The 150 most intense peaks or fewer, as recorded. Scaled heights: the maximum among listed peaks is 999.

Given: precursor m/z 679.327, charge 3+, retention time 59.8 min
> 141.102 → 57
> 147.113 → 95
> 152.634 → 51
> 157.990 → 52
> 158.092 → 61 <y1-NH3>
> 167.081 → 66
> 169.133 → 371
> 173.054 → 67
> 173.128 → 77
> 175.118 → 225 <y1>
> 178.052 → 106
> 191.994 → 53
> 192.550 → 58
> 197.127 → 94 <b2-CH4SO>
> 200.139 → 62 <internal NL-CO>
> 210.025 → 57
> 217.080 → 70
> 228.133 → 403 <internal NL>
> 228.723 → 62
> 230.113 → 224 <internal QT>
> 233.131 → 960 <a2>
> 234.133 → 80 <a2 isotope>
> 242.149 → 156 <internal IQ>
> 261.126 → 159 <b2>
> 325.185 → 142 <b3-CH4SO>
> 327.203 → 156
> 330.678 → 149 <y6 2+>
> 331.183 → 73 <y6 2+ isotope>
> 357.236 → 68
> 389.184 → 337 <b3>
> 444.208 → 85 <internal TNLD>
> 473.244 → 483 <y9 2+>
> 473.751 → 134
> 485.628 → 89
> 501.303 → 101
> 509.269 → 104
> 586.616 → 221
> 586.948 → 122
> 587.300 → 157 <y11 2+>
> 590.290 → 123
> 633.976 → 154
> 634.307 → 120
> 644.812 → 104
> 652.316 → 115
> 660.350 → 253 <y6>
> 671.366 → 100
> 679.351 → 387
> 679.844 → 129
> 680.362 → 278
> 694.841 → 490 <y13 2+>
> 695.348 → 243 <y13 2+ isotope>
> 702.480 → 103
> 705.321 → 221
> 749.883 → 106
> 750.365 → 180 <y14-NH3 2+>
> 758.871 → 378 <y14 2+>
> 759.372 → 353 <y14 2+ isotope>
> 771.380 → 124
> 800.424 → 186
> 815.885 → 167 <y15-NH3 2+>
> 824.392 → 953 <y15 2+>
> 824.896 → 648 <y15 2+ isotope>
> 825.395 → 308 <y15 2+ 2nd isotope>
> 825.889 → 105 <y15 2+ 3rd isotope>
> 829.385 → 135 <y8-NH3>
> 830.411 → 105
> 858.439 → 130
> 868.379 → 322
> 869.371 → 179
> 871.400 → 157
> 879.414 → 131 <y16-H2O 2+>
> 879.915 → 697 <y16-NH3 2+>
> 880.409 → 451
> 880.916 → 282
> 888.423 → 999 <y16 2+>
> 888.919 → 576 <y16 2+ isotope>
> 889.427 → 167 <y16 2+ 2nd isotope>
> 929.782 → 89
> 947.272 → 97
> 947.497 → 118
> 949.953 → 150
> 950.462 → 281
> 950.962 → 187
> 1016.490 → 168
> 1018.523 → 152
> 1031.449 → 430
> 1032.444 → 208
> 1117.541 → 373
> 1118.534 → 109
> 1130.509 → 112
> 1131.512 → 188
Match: M(+15.99)IQMQTNLDVADNSGARR - very likely, 90%
Modified residues: oxidation on M1 | Formula: C80H138N28O30S2 | Theoretical neutral mass: 2034.9575 Da | Intensity explained: 55% | Bonds covered: 8 of 17 | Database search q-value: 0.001 | Measured neutral mass: 2034.959 Da

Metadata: The sample: organism: bacterioplankton community (unclassified bacteria); material: seawater, 0.2-3 µm filter fraction (free-living bacteria); setting: coastal North Sea, 1 m depth, spring phytoplankton bloom; time: sampling day 7; time of day: 9 pm (late); fraction: gel slice 19. Digested with trypsin. The peptide ions were fragmented by HCD; the mass spectrometer was Q Exactive.